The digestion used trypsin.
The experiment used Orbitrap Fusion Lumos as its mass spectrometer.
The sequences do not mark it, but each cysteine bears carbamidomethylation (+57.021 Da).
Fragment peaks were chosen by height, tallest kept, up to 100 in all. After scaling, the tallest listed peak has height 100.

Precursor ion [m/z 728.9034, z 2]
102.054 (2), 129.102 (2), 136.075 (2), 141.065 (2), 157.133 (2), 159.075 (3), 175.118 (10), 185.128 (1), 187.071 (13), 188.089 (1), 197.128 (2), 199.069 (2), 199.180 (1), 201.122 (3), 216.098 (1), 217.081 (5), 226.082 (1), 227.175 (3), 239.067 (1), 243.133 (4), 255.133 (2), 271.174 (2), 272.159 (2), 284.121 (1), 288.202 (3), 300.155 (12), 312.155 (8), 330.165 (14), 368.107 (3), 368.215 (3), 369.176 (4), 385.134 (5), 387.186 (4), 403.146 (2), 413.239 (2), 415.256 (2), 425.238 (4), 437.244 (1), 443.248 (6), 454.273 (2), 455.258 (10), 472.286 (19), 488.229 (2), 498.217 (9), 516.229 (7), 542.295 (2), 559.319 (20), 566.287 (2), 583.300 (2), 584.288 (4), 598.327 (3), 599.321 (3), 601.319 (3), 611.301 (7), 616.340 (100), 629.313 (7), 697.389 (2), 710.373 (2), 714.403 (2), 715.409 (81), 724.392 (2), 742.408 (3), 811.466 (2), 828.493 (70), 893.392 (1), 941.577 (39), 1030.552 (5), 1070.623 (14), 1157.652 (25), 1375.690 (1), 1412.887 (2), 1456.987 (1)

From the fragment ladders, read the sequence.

Precursor: m/z 728.9034; charge: 2+; neutral mass: 1455.792 Da.

With water plus a proton (19.018) as the starting point, the y ladder from the C-terminus reads:
y1 175.118: +156.100 = R
y2 288.202: +113.084 = L/I
y4 472.286: +184.084 = possibly P + S
y5 559.319: +87.033 = S
y6 616.340: +57.021 = G
y7 715.409: +99.069 = V
y8 828.493: +113.084 = L/I
y9 941.577: +113.084 = L/I
y10 1070.623: +129.046 = E
y11 1157.652: +87.029 = S
Step from the final y ion to the whole peptide (MH+): 299.15 = possibly L/I + W

b series (read from the N-terminus; start 1.007, a proton):
b(n) 187.071: +186.064 = possibly W, or A + D, or E + G
b(n) 300.155: +113.084 = L/I
b(n) 387.186: +87.031 = S
b(n) 516.229: +129.043 = E
b(n) 629.313: +113.084 = L/I

That gives <gap 186.064>LSELLVGS<gap 184.084>LR; these steps do not settle the rest. Leu and Ile weigh the same, so both are written L.

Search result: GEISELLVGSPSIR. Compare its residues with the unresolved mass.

GE accounts for the 186.064 gap (calc. 186.064).
PS accounts for the 184.084 gap (calc. 184.085).
Whole peptide: calculated 1455.793 Da, measured 1455.792.

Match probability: 0.99
Peak labels:
  175.118 y1
  288.202 y2
  472.286 y4
  559.319 y5
  616.340 y6
  715.409 y7
  828.493 y8
  941.577 y9
  1070.623 y10
  1157.652 y11
  187.071 b2
  300.155 b3
  387.186 b4
  516.229 b5
  629.313 b6
  271.174 y2-17
  454.273 y4-18
  455.258 y4-17
  542.295 y5-17
  598.327 y6-18
  811.466 y8-17
  369.176 b4-18
  498.217 b5-18
  611.301 b6-18
  724.392 b7-18
  159.075 a2
  272.159 a3
  601.319 a6
  199.069 int. SE-18
  199.180 int. LL-28
  201.122 int. IS
  217.081 int. SE
  227.175 int. LL
  243.133 int. EI
  312.155 int. EIS-18
  330.165 int. EIS
  443.248 int. ISEL
  102.054 imm. E